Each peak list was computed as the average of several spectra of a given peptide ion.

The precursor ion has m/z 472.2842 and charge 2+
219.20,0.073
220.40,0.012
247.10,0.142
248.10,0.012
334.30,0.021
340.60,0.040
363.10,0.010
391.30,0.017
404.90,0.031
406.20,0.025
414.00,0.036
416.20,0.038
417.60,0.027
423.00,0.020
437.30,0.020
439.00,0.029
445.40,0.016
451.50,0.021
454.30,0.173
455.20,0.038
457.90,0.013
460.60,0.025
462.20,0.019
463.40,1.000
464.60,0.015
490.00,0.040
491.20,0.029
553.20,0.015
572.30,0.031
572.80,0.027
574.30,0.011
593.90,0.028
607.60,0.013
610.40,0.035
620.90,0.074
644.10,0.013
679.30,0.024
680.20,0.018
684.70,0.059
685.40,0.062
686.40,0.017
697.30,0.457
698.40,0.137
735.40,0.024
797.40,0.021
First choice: VFSGVPPIK
Reliability: confident
Next best: none
Matched intensity: 71%; Source protein: 1-deoxy-D-xylulose-5-phosphate synthase (dxs, P77488); Protein positions: 215-223; Order taken from the database: V1-F2, G4-V5, P6-I8
Fragment ions: a2 (219.20) | b2 (247.10) | b3 (334.30) | y4-NH3 (437.30) | y4 (454.30) | y4 isotope (455.20) | p-H2O 2+ (463.40) | y6 (610.40) | y7-H2O (679.30) | y7 (697.30) | y7 isotope (698.40) | b8 (797.40)

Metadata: The material is from Escherichia coli. Fragmentation method: CID. Fragment masses are of low resolution, good to about 0.5 m/z.